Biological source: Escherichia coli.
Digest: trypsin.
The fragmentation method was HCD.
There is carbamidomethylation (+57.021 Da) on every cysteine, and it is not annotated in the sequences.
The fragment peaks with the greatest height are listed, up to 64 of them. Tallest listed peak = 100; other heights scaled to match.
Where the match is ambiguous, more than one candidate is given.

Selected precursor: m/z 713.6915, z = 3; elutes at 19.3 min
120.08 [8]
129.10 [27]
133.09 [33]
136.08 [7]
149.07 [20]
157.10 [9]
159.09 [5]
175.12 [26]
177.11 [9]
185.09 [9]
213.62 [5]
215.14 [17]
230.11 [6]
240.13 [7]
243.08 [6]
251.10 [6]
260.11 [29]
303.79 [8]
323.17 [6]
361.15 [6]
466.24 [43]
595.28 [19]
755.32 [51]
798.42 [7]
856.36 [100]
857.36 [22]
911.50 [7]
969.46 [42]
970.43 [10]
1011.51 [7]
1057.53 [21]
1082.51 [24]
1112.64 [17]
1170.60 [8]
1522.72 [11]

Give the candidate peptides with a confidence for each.
MQTQKPTLELLTCEGAYR (prob. 99%)

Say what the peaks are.
175.12: y1
466.24: y4
595.28: y5
755.32: y6
856.36: y7
969.46: y8
1082.51: y9
260.11: b2
361.15: b3
1057.53: b9
1170.60: b10
243.08: b2-17
215.14: int(TL)
230.11: int(QT)
136.08: imm. Y

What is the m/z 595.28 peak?
Ion y5 is the peak at m/z 595.28: the last 5 residues (EGAYR), charge 1+.